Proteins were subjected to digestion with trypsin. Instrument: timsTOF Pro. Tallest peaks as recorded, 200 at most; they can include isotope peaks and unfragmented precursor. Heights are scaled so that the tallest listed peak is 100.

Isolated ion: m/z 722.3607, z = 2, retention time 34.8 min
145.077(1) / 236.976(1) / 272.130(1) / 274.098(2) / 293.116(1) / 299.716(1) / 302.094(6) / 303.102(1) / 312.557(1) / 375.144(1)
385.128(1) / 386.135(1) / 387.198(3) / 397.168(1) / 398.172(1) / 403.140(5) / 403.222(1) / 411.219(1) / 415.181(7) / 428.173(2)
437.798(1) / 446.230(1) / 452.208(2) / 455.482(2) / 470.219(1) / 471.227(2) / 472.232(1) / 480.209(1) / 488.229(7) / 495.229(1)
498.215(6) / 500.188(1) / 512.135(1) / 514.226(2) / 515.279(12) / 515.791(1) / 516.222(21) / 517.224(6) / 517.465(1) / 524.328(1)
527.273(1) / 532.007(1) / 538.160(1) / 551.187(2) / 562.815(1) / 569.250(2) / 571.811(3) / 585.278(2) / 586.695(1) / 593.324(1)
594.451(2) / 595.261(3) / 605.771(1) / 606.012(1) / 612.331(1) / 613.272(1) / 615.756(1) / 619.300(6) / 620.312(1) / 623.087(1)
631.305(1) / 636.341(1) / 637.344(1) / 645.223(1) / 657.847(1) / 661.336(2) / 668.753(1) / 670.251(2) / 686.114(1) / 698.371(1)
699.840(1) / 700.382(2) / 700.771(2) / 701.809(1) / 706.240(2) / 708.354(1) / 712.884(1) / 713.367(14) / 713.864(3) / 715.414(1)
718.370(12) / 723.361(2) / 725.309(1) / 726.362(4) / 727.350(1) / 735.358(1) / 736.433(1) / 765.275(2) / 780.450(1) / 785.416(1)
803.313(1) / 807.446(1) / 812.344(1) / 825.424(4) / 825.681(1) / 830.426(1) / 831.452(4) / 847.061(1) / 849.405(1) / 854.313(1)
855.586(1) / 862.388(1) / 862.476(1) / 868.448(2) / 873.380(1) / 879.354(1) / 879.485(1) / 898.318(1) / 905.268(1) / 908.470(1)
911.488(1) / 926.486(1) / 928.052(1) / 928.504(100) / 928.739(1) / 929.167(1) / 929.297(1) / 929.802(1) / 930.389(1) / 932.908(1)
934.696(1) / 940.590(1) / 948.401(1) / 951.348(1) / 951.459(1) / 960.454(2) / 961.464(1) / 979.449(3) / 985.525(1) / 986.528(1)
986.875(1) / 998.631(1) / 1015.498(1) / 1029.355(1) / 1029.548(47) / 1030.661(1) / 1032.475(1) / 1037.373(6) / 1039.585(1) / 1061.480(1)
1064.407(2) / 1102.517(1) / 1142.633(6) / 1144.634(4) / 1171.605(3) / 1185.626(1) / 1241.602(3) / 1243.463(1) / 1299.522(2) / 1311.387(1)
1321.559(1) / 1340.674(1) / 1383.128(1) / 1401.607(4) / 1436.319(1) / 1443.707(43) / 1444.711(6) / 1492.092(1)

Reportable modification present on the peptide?
Yes, the following: deamidation on N1.

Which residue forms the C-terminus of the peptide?
The residue is arginine (R).

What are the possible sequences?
{"N(deam)GEITPIVTDLDR": "very high, 98%"}

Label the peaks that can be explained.
y5 = 619.300; y6 = 718.370; y7 = 831.452; y8 = 928.504; y9 = 1029.548; y9 2+ = 515.279; y10 = 1142.633; y11 2+ = 636.341; b3 = 302.094; b4 = 415.181; b5 = 516.222; b6 = 613.272; b7 = 726.362; b8 = 825.424; y2-H2O = 272.130; y10-H2O 2+ = 562.815; b4-H2O = 397.168; b5-H2O = 498.215; b7-H2O = 708.354; b9-H2O = 908.470; a3 = 274.098; a5 = 488.229; a7 = 698.371; b4-H2O isotope = 398.172; b5 isotope = 517.224

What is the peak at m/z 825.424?
That peak, m/z 825.424, is b8: the first 8 residues (NGEITPIV), charge 1+.

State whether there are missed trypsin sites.
Zero missed sites.